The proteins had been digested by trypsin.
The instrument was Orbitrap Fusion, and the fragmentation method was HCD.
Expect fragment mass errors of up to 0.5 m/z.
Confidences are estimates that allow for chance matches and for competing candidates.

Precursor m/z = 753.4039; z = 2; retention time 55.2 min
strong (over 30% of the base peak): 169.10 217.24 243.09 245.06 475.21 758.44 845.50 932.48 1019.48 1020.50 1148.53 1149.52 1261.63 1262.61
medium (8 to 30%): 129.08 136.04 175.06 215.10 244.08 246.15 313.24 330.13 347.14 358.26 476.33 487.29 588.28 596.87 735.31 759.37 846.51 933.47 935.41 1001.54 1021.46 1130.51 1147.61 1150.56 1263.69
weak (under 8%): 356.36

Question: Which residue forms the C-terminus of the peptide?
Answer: Arginine (R)

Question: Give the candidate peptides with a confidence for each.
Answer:
1. LMLESSSGLIQTAR, probability 99%

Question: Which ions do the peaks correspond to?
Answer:
ion	m/z
y1	175.06
a2	217.24
b2	245.06
y2	246.15
a3 or y3-NH3	330.13
y3	347.14
b3	358.26
y4	475.21
y4 M+1	476.33
b4	487.29
y5	588.28
y7	758.44
y7 M+1	759.37
y8	845.50
y9	932.48
y9 M+1	933.47
y10-H2O	1001.54
y10	1019.48
y10 M+1	1020.50
y11-H2O	1130.51
y11	1148.53
y11 M+1	1149.52
y12	1261.63
y12 M+1	1262.61

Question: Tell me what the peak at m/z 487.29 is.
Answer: The peak at m/z 487.29 is the ion b4, which here means the first 4 residues (LMLE), charge 1+.